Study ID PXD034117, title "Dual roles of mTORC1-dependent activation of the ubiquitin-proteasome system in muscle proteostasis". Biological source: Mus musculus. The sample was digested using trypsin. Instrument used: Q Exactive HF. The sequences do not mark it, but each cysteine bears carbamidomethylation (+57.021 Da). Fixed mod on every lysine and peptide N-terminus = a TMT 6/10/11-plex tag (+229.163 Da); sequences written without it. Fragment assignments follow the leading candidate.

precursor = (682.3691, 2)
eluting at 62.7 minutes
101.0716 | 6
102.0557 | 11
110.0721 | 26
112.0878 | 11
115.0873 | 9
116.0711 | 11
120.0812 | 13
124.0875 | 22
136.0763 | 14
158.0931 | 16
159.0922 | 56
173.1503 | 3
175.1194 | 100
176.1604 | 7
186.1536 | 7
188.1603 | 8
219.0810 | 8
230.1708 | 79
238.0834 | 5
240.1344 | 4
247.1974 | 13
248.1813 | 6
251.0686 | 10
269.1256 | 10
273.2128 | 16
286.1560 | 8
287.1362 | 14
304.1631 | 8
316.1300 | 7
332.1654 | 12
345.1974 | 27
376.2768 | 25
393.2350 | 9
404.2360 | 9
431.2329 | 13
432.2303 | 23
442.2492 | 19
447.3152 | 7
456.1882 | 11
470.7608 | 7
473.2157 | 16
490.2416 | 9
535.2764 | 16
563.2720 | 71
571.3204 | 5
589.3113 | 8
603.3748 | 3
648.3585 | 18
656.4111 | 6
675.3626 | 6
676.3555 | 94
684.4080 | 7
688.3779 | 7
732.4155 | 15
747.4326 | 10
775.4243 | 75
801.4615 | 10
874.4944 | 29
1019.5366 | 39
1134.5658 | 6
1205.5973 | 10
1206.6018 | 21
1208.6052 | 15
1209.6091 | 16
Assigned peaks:
175.1194  y1
304.1631  y2
490.2416  y3
589.3113  y4
688.3779  y5
801.4615  y6
1019.5366  y8
345.1974  b1
432.2303  b2
563.2720  b3
676.3555  b4
775.4243  b5
874.4944  b6
158.0931  y1-NH3
287.1362  y2-NH3
473.2157  y3-NH3
404.2360  a2
535.2764  a3
648.3585  a4
747.4326  a5
219.0810  internal SM
286.1560  internal VW
316.1300  internal WE
332.1654  internal SMI
431.2329  internal SMIV
102.0557  imm E
112.0878  imm R-NH3
159.0922  imm W
230.1708  cleaved tag
Candidate: DSMIVVWER
Match confidence: firm
Modified residues: only the fixed ones
Chemical formula: C58[13C]4H99N14[15N]O17S
Calculated mass: 1362.7169 Da
Precursor mass error: +5.0 ppm
Intensity explained: 68%
Cleavages seen: 8 of 8
From protein: Titin (Ttn, A2ASS6)
Measured neutral mass: 1362.724 Da
Order not shown by the fragments: none